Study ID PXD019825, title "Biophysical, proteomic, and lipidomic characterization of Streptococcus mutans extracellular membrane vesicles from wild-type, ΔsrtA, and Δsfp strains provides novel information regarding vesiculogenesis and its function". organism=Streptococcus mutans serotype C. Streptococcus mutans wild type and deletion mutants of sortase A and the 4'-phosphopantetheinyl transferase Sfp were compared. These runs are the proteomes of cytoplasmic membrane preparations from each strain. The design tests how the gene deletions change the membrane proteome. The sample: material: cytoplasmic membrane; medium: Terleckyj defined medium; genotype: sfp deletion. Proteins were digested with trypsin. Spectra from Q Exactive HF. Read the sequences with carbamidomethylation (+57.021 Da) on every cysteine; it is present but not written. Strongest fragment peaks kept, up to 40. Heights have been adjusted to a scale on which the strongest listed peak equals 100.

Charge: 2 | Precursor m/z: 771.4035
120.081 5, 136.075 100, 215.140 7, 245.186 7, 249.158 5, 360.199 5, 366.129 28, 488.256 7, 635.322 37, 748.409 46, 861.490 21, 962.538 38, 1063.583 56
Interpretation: SDYLTTLLFQANR (very strong, 99%)
Intensity explained: 97% | Observed mass: 1540.792 Da | Residues whose order the peaks leave open: S1-Y3, A11-R13
Marked peaks: 360.199 is y3 +ANR | 488.256 is y4 +Q | 635.322 is y5 +F | 748.409 is y6 +L | 861.490 is y7 +L | 962.538 is y8 +T | 1063.583 is y9 +T | 366.129 is b3 +SDY | 215.140 is LT internal | 120.081 is immonium F | 136.075 is immonium Y